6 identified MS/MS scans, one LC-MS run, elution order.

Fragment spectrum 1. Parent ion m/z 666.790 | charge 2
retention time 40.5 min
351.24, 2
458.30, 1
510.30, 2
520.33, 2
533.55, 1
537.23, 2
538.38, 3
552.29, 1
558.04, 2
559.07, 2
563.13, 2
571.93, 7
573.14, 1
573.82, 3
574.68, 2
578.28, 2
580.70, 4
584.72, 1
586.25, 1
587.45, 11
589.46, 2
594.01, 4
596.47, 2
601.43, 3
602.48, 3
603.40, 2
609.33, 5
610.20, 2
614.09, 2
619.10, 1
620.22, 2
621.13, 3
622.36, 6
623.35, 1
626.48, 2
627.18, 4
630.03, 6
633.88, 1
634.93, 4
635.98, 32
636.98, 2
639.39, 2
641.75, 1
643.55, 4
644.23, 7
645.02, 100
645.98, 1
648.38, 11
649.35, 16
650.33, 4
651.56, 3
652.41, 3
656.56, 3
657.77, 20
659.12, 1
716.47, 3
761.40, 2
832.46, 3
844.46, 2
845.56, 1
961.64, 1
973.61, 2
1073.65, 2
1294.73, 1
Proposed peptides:
1) DAANEASAHDFGK (strong, 90%)
Matched intensity: 11%
Cleavages seen: 5 of 12
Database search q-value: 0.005
Neutral mass: 1331.565 Da
Explained peaks:
351.24, 2 [?]
458.30, 1 [?]
510.30, 2 [?]
520.33, 2 [?]
533.55, 1 [?]
537.23, 2 [?]
538.38, 3 [y10(2+)]
552.29, 1 [?]
558.04, 2 [?]
559.07, 2 [?]
563.13, 2 [?]
571.93, 7 [?]
573.14, 1 [?]
573.82, 3 [y11(2+)]
574.68, 2 [?]
578.28, 2 [?]
580.70, 4 [?]
584.72, 1 [?]
586.25, 1 [?]
587.45, 11 [?]
589.46, 2 [?]
594.01, 4 [?]
596.47, 2 [?]
601.43, 3 [?]
602.48, 3 [?]
603.40, 2 [?]
609.33, 5 [y12(2+)]
610.20, 2 [?]
614.09, 2 [?]
619.10, 1 [?]
620.22, 2 [?]
621.13, 3 [?]
622.36, 6 [?]
623.35, 1 [?]
626.48, 2 [?]
627.18, 4 [?]
630.03, 6 [?]
633.88, 1 [?]
634.93, 4 [?]
635.98, 32 [?]
636.98, 2 [?]
639.39, 2 [?]
641.75, 1 [?]
643.55, 4 [?]
644.23, 7 [?]
645.02, 100 [?]
645.98, 1 [?]
648.38, 11 [?]
649.35, 16 [?]
650.33, 4 [?]
651.56, 3 [?]
652.41, 3 [?]
656.56, 3 [?]
657.77, 20 [p-18(2+)]
659.12, 1 [?]
716.47, 3 [?]
761.40, 2 [y7]
832.46, 3 [y8]
844.46, 2 [?]
845.56, 1 [?]
961.64, 1 [?]
973.61, 2 [?]
1073.65, 2 [?]
1294.73, 1 [?]

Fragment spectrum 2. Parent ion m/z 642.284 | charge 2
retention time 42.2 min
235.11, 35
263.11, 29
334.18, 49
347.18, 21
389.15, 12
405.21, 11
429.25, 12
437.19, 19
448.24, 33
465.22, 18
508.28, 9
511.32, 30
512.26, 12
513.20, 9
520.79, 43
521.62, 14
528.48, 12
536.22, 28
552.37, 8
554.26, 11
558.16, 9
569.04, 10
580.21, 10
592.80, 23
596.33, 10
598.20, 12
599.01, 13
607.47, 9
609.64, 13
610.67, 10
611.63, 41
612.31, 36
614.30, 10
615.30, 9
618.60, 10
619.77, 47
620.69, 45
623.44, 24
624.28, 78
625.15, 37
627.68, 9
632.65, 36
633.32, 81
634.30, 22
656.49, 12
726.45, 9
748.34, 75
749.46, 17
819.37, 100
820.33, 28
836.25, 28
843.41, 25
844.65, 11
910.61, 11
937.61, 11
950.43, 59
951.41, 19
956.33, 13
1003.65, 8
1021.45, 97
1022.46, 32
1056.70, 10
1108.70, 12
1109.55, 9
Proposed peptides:
1) VYAMADGQTGDR (very strong, 99%)
Matched intensity: 47%
Cleavages seen: 7 of 11
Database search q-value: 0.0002
Neutral mass: 1282.553 Da
Explained peaks:
235.11, 35 [a2]
263.11, 29 [b2]
334.18, 49 [b3]
347.18, 21 [y3]
389.15, 12 [?]
405.21, 11 [?]
429.25, 12 [?]
437.19, 19 [a4]
448.24, 33 [y4]
465.22, 18 [b4]
508.28, 9 [a5]
511.32, 30 [y10(2+)]
512.26, 12 [?]
513.20, 9 [?]
520.79, 43 [?]
521.62, 14 [?]
528.48, 12 [?]
536.22, 28 [b5]
552.37, 8 [?]
554.26, 11 [?]
558.16, 9 [?]
569.04, 10 [?]
580.21, 10 [?]
592.80, 23 [y11(2+)]
596.33, 10 [?]
598.20, 12 [?]
599.01, 13 [?]
607.47, 9 [?]
609.64, 13 [?]
610.67, 10 [?]
611.63, 41 [?]
612.31, 36 [?]
614.30, 10 [?]
615.30, 9 [?]
618.60, 10 [?]
619.77, 47 [?]
620.69, 45 [?]
623.44, 24 [?]
624.28, 78 [?]
625.15, 37 [?]
627.68, 9 [?]
632.65, 36 [?]
633.32, 81 [?]
634.30, 22 [?]
656.49, 12 [?]
726.45, 9 [?]
748.34, 75 [y7]
749.46, 17 [y7+i]
819.37, 100 [y8]
820.33, 28 [y8+i]
836.25, 28 [b8]
843.41, 25 [?]
844.65, 11 [?]
910.61, 11 [?]
937.61, 11 [?]
950.43, 59 [y9]
951.41, 19 [y9+i]
956.33, 13 [?]
1003.65, 8 [?]
1021.45, 97 [y10]
1022.46, 32 [y10+i]
1056.70, 10 [?]
1108.70, 12 [?]
1109.55, 9 [?]

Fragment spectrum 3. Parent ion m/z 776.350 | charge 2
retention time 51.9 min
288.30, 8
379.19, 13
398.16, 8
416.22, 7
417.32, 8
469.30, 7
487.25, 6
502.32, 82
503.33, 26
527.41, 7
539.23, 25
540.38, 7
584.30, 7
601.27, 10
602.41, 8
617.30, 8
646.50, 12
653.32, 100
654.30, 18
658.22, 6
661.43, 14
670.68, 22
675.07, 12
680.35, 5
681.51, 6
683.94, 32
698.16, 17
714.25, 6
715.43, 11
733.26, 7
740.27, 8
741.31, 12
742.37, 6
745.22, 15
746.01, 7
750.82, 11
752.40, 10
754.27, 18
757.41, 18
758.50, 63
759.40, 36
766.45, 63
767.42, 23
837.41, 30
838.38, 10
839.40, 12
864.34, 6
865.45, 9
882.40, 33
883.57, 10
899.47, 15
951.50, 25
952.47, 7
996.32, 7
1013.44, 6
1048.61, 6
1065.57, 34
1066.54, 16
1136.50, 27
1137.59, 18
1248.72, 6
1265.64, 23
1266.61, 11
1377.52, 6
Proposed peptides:
1) NATEANNAINC[Carbamidomethyl]GFR (very strong, 99%)
Matched intensity: 55%
Cleavages seen: 11 of 13
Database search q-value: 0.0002
Neutral mass: 1550.685 Da
Explained peaks:
288.30, 8 [?]
379.19, 13 [y3]
398.16, 8 [b4-18]
416.22, 7 [b4]
417.32, 8 [?]
469.30, 7 [b5-18]
487.25, 6 [b5]
502.32, 82 [?]
503.33, 26 [?]
527.41, 7 [?]
539.23, 25 [y4]
540.38, 7 [y4+i]
584.30, 7 [b6-17]
601.27, 10 [b6]
602.41, 8 [?]
617.30, 8 [?]
646.50, 12 [?]
653.32, 100 [y5]
654.30, 18 [y5+i]
658.22, 6 [?]
661.43, 14 [?]
670.68, 22 [?]
675.07, 12 [y12-18(2+)]
680.35, 5 [?]
681.51, 6 [?]
683.94, 32 [y12(2+)]
698.16, 17 [?]
714.25, 6 [?]
715.43, 11 [b7]
733.26, 7 [?]
740.27, 8 [?]
741.31, 12 [?]
742.37, 6 [?]
745.22, 15 [?]
746.01, 7 [?]
750.82, 11 [?]
752.40, 10 [?]
754.27, 18 [?]
757.41, 18 [?]
758.50, 63 [?]
759.40, 36 [?]
766.45, 63 [y6]
767.42, 23 [?]
837.41, 30 [y7]
838.38, 10 [y7+i]
839.40, 12 [?]
864.34, 6 [?]
865.45, 9 [?]
882.40, 33 [b9-17]
883.57, 10 [b9-17+i]
899.47, 15 [b9]
951.50, 25 [y8]
952.47, 7 [y8+i]
996.32, 7 [?]
1013.44, 6 [b10]
1048.61, 6 [y9-17]
1065.57, 34 [y9]
1066.54, 16 [y9+i]
1136.50, 27 [y10]
1137.59, 18 [y10+i]
1248.72, 6 [y11-17]
1265.64, 23 [y11]
1266.61, 11 [y11+i]
1377.52, 6 [b13]

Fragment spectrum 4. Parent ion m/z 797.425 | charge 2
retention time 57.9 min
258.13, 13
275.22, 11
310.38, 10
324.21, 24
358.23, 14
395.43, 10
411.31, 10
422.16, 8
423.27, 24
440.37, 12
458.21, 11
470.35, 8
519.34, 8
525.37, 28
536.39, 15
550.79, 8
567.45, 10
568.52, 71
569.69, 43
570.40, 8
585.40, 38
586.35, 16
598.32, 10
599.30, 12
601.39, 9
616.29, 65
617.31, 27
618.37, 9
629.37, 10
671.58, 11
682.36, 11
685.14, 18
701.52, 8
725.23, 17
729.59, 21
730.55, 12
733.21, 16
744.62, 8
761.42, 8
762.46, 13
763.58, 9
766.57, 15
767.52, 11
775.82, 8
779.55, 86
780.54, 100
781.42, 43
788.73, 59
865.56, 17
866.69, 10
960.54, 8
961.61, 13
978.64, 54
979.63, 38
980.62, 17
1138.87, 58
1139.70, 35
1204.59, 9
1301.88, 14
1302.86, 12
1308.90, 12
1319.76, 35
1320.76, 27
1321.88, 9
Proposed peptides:
1) ERPFVHVLPEDQK (very strong, 99%)
Matched intensity: 37%
Cleavages seen: 9 of 12
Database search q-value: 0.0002
Neutral mass: 1592.835 Da
Explained peaks:
258.13, 13 [a2 or y2-17]
275.22, 11 [y2]
310.38, 10 [?]
324.21, 24 [?]
358.23, 14 [?]
395.43, 10 [?]
411.31, 10 [?]
422.16, 8 [?]
423.27, 24 [?]
440.37, 12 [?]
458.21, 11 [?]
470.35, 8 [?]
519.34, 8 [y4]
525.37, 28 [?]
536.39, 15 [?]
550.79, 8 [?]
567.45, 10 [?]
568.52, 71 [?]
569.69, 43 [?]
570.40, 8 [?]
585.40, 38 [?]
586.35, 16 [?]
598.32, 10 [y5-18]
599.30, 12 [y5-17]
601.39, 9 [a5]
616.29, 65 [y5]
617.31, 27 [y5+i]
618.37, 9 [?]
629.37, 10 [b5]
671.58, 11 [?]
682.36, 11 [?]
685.14, 18 [?]
701.52, 8 [?]
725.23, 17 [?]
729.59, 21 [y6]
730.55, 12 [y6+i]
733.21, 16 [y12(2+)]
744.62, 8 [?]
761.42, 8 [?]
762.46, 13 [?]
763.58, 9 [?]
766.57, 15 [b6]
767.52, 11 [?]
775.82, 8 [?]
779.55, 86 [?]
780.54, 100 [?]
781.42, 43 [?]
788.73, 59 [p-18(2+)]
865.56, 17 [b7]
866.69, 10 [b7+i]
960.54, 8 [b8-18]
961.61, 13 [b8-17]
978.64, 54 [b8]
979.63, 38 [b8+i]
980.62, 17 [?]
1138.87, 58 [?]
1139.70, 35 [?]
1204.59, 9 [b10]
1301.88, 14 [?]
1302.86, 12 [?]
1308.90, 12 [y11]
1319.76, 35 [b11]
1320.76, 27 [b11+i]
1321.88, 9 [?]

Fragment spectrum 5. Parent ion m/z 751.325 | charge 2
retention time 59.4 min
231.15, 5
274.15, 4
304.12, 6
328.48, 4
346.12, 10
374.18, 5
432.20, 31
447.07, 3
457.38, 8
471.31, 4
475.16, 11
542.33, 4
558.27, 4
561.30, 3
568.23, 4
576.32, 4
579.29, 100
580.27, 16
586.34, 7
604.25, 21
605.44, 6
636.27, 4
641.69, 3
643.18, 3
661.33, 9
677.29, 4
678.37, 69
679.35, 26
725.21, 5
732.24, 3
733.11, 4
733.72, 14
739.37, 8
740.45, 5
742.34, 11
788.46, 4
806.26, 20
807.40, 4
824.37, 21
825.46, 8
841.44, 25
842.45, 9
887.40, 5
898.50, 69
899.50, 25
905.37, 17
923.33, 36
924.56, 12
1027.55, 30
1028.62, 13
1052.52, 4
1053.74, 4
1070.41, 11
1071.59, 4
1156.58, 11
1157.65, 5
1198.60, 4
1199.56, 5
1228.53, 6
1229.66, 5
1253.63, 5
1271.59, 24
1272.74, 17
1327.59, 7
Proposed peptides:
1) TEDEEGYVFQER (very strong, 99%)
Matched intensity: 84%
Cleavages seen: 10 of 11
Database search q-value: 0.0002
Neutral mass: 1500.635 Da
Explained peaks:
231.15, 5 [b2]
274.15, 4 [?]
304.12, 6 [y2]
328.48, 4 [?]
346.12, 10 [b3]
374.18, 5 [?]
432.20, 31 [y3]
447.07, 3 [?]
457.38, 8 [?]
471.31, 4 [?]
475.16, 11 [b4]
542.33, 4 [?]
558.27, 4 [?]
561.30, 3 [y4-18]
568.23, 4 [?]
576.32, 4 [a5]
579.29, 100 [y4]
580.27, 16 [y4+i]
586.34, 7 [b5-18]
604.25, 21 [b5]
605.44, 6 [b5+i]
636.27, 4 [y10(2+)]
641.69, 3 [?]
643.18, 3 [b6-18]
661.33, 9 [b6 or y5-17]
677.29, 4 [?]
678.37, 69 [y5]
679.35, 26 [y5+i]
725.21, 5 [?]
732.24, 3 [?]
733.11, 4 [?]
733.72, 14 [?]
739.37, 8 [?]
740.45, 5 [?]
742.34, 11 [p-18(2+)]
788.46, 4 [?]
806.26, 20 [b7-18]
807.40, 4 [b7-18+i]
824.37, 21 [b7 or y6-17]
825.46, 8 [?]
841.44, 25 [y6]
842.45, 9 [y6+i]
887.40, 5 [?]
898.50, 69 [y7]
899.50, 25 [y7+i]
905.37, 17 [b8-18]
923.33, 36 [b8]
924.56, 12 [?]
1027.55, 30 [y8]
1028.62, 13 [y8+i]
1052.52, 4 [b9-18]
1053.74, 4 [?]
1070.41, 11 [b9]
1071.59, 4 [b9+i]
1156.58, 11 [y9]
1157.65, 5 [y9+i]
1198.60, 4 [b10]
1199.56, 5 [?]
1228.53, 6 [?]
1229.66, 5 [?]
1253.63, 5 [y10-18]
1271.59, 24 [y10]
1272.74, 17 [y10+i]
1327.59, 7 [b11]

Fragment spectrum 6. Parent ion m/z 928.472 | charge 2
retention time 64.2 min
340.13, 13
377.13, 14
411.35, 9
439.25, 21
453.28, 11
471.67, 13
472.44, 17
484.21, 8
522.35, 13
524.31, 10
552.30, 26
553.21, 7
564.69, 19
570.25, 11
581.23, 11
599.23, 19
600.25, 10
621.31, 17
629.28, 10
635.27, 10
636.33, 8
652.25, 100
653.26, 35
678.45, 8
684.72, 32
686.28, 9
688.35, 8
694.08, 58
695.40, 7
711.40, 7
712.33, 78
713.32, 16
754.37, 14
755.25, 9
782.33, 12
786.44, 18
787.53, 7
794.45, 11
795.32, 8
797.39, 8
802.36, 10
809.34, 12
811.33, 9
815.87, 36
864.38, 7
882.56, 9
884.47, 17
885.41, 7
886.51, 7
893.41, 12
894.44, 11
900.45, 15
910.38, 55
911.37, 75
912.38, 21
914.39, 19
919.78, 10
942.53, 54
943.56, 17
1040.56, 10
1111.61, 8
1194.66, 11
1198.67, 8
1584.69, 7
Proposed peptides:
1) ILAGDEEADMGNIVRPR (very strong, 99%)
Matched intensity: 30%
Cleavages seen: 8 of 16
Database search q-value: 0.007
Neutral mass: 1854.929 Da
Explained peaks:
340.13, 13 [?]
377.13, 14 [?]
411.35, 9 [?]
439.25, 21 [?]
453.28, 11 [?]
471.67, 13 [y8(2+)]
472.44, 17 [?]
484.21, 8 [?]
522.35, 13 [?]
524.31, 10 [?]
552.30, 26 [?]
553.21, 7 [?]
564.69, 19 [y10(2+)]
570.25, 11 [?]
581.23, 11 [b6-18]
599.23, 19 [b6]
600.25, 10 [b6+i]
621.31, 17 [?]
629.28, 10 [y11(2+)]
635.27, 10 [?]
636.33, 8 [?]
652.25, 100 [?]
653.26, 35 [?]
678.45, 8 [?]
684.72, 32 [?]
686.28, 9 [?]
688.35, 8 [?]
694.08, 58 [y12(2+)]
695.40, 7 [?]
711.40, 7 [b7-17]
712.33, 78 [?]
713.32, 16 [?]
754.37, 14 [y6]
755.25, 9 [y6+i]
782.33, 12 [?]
786.44, 18 [?]
787.53, 7 [?]
794.45, 11 [y7-17]
795.32, 8 [?]
797.39, 8 [?]
802.36, 10 [?]
809.34, 12 [?]
811.33, 9 [y7]
815.87, 36 [y15(2+)]
864.38, 7 [?]
882.56, 9 [?]
884.47, 17 [?]
885.41, 7 [?]
886.51, 7 [a9]
893.41, 12 [?]
894.44, 11 [?]
900.45, 15 [?]
910.38, 55 [?]
911.37, 75 [?]
912.38, 21 [?]
914.39, 19 [b9]
919.78, 10 [?]
942.53, 54 [y8]
943.56, 17 [y8+i]
1040.56, 10 [y9-17]
1111.61, 8 [y10-17]
1194.66, 11 [?]
1198.67, 8 [b12-18]
1584.69, 7 [b15]

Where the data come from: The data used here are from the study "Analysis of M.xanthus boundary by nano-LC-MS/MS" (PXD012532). organism=Myxococcus xanthus DK 1622. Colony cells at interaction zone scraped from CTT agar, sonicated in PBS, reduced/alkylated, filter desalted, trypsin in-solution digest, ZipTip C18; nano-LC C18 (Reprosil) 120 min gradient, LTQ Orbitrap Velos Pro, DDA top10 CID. Sample conditions: strain: DK1622; material: colony cells from interaction zone; medium: CTT agar (1.5%); pairing: wild type with wild type (non-boundary); genotype: wild type. The digest was prepared with trypsin. Fragmentation was carried out by CID, with LTQ Orbitrap Velos as the instrument. Expect fragment mass errors of up to 0.5 m/z.